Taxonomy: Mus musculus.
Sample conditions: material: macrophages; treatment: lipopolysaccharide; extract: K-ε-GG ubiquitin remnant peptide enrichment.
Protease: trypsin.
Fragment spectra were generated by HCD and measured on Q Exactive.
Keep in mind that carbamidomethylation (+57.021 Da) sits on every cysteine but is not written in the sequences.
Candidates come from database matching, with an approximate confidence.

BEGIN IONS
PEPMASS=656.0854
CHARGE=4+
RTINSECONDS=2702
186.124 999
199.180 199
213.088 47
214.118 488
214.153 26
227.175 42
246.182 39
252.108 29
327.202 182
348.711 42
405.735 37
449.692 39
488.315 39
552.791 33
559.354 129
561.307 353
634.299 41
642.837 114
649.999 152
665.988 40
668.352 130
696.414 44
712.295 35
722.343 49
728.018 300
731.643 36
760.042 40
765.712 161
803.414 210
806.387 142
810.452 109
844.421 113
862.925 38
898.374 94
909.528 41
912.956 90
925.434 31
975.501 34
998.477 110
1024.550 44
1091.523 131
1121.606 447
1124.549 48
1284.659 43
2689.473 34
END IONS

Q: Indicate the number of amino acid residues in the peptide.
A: It has 22 residues.

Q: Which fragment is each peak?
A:
y2 +VK	246.182
y3 +K[GG]	488.315
y4 +A	559.354
y5 +H	696.414
y5++	348.711
y6 +N	810.452
y6++	405.735
y7 +V	909.528
y8 +D	1024.550
y9 +P	1121.606
y9++	561.307
y10 +Y	1284.659
y10++	642.837
y14++	844.421
y15++ +H	912.956
y17++ +GN	998.477
y17+++	665.988
y18++ +W	1091.523
y18+++	728.018
y19+++ +I	765.712
y20+++ +I	803.414
b2 +NV	214.118
b3 +I	327.202
y9-NH3++	552.791
a2	186.124
II-CO internal	199.180
PD internal	213.088
II internal	227.175
NH internal	252.108

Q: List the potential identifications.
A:
- NVIIWGNHSSTQYPDVNHAK[GG]VK (very high, 99%)